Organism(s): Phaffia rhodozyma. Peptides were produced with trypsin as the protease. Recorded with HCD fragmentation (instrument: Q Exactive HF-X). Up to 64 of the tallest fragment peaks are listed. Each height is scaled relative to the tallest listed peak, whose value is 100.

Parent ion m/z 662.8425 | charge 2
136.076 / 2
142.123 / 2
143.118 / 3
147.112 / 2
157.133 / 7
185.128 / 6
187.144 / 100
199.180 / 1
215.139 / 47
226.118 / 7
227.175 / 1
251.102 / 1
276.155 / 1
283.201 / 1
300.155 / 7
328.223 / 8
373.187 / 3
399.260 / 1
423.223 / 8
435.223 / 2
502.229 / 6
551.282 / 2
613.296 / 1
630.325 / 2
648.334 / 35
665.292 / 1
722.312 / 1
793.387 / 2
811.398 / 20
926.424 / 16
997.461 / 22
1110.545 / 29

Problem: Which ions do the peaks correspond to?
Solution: 136.076 (imm(Y)), 147.112 (y1), 157.133 (int(LA-CO)), 185.128 (int(LA)), 187.144 (a2), 199.180 (int(IL-CO)), 215.139 (b2), 226.118 (int(PQ)), 227.175 (int(IL)), 276.155 (y2), 300.155 (int(LAD)), 328.223 (b3), 373.187 (int(PQF)), 399.260 (b4), 423.223 (y3), 502.229 (int(PQFE)), 551.282 (y4), 630.325 (y5-H2O), 648.334 (y5), 793.387 (y6-H2O), 811.398 (y6), 926.424 (y7), 997.461 (y8), 1110.545 (y9)

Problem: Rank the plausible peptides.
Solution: {"TILADYPQFEK": "firm, 99%"}

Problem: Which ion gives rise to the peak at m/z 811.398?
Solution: m/z 811.398 = y6; the last 6 residues (YPQFEK), charge 1+.

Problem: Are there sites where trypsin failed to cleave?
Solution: No site was missed.

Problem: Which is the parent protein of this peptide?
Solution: 60S acidic ribosomal protein P0 (A0A0F7SKR3), residues 65 to 75.

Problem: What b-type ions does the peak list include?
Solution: b2, b3 and b4.